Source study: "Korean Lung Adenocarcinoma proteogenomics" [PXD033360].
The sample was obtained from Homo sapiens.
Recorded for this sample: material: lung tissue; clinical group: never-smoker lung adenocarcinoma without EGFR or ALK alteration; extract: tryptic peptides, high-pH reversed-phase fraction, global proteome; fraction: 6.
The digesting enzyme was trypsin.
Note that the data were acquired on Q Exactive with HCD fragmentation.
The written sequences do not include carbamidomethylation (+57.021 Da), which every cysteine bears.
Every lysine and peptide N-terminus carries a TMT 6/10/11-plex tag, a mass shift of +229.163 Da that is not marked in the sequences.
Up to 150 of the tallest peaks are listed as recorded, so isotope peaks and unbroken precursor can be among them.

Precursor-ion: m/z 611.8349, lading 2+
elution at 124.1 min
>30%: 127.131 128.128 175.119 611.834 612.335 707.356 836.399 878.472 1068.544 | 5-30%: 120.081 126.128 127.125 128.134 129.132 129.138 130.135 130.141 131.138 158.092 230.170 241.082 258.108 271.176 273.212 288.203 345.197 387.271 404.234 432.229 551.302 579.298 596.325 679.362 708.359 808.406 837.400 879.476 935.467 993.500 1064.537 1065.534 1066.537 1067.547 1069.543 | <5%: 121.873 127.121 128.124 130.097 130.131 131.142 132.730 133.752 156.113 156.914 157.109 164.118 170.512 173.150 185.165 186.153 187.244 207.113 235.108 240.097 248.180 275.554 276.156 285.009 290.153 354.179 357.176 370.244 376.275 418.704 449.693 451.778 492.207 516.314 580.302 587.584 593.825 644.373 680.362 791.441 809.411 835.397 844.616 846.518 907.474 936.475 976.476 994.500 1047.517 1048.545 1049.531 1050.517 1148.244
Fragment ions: 175.119 = y1, 288.203 = y2, 387.271 = y3, 516.314 = y4, 644.373 = y5, 791.441 = y6, 878.472 = y7, 345.197 = b1, 432.229 = b2, 579.298 = b3, 707.356 = b4, 836.399 = b5, 935.467 = b6, 1048.545 = b7, 157.109 = y1-H2O, 158.092 = y1-NH3, 271.176 = y2-NH3, 370.244 = y3-NH3, 404.234 = a2, 551.302 = a3, 679.362 = a4, 808.406 = a5, 907.474 = a6, 611.834 = precursor++, 207.113 = internal-SF-CO, 235.108 = internal-SF, 240.097 = internal-QE-H2O, 258.108 = internal-QE, 357.176 = internal-QEV, 492.207 = internal-SFQE, 120.081 = imm. F, 230.170 = tag ion, 126.128 = reporter ion, 127.121 = reporter ion, 127.125 = reporter ion, 127.131 = reporter ion, 128.124 = reporter ion, 128.128 = reporter ion, 128.134 = reporter ion, 129.132 = reporter ion, 129.138 = reporter ion, 130.131 = reporter ion, 130.135 = reporter ion, 130.141 = reporter ion, 131.138 = reporter ion, 131.142 = reporter ion, 580.302 = b3 M+1, 612.335 = precursor++ M+1, 680.362 = a4 M+1, 708.359 = b4 M+1, 809.411 = a5 M+1, 837.400 = b5 M+1, 879.476 = y7 M+1, 936.475 = b6 M+1
Best match: DSFQEVLR (99%)
Modifications: only the fixed ones; Bonds covered: 7 of 7; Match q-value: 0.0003; Protein: Collagen alpha-3(VI) chain (COL6A3, P12111); Protein positions: 1653-1660; Protein's organism: Homo sapiens; Precursor neutral mass: 1221.655 Da; Residues whose order the peaks leave open: none